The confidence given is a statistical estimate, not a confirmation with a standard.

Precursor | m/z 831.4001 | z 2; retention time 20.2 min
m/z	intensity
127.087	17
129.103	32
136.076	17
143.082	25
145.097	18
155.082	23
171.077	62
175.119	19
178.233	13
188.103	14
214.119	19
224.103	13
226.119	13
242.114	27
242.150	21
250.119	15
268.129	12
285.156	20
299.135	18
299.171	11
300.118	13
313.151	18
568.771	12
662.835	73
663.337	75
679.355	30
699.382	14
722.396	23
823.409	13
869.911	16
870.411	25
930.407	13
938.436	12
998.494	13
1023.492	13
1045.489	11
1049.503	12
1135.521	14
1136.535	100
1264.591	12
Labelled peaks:
y_10	938.436
b_11	1023.492
b_14	1264.591
y_2-18	155.082
Potential peptides:
#1 EGPPGTKGNQGPSGPQGP (60%)
Observed mass: 1660.786 Da

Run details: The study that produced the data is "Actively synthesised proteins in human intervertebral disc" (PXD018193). The sample analysed here came from Homo sapiens. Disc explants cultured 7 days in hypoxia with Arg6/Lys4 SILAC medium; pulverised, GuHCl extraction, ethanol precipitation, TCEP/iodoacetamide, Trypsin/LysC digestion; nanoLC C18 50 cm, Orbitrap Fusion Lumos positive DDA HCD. Protease used: trypsin. The peptide ions were fragmented by HCD; the mass spectrometer was Orbitrap Fusion Lumos.